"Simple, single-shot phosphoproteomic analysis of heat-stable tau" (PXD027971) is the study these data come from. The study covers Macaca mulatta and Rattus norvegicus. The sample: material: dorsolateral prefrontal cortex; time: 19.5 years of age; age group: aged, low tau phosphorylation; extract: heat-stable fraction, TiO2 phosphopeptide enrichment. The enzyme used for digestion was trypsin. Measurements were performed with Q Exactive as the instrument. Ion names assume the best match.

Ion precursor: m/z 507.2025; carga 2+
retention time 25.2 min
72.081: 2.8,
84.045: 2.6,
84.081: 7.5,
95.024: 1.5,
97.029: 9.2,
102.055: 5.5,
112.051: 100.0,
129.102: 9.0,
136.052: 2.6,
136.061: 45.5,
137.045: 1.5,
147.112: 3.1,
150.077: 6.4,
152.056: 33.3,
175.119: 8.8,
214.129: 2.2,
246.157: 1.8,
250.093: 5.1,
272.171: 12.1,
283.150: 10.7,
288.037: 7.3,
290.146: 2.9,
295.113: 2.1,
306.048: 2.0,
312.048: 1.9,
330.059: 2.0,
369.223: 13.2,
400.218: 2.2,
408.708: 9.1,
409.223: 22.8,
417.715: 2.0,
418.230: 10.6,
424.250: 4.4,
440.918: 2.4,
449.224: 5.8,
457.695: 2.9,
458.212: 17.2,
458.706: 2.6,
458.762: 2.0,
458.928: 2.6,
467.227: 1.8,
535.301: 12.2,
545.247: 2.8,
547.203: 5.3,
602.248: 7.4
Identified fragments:
175.119: y1
272.171: y2
369.223: y3
214.129: b2
535.301: y5-98
283.150: b3-98
547.203: b5-98
458.212: precursor-98^2
Suggested sequence: RGS[+79.9663]PS[+79.9663]PPR
Reliability: 0.99
Next best: nothing close
Elemental formula: C35H62N14O17P2
Calculated monoisotopic mass: 1012.3893 Da
Mass error: +1.2 ppm
Share of listed intensity explained: 20%
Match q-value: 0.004
Order not shown by the fragments: R1-G2, S3-S5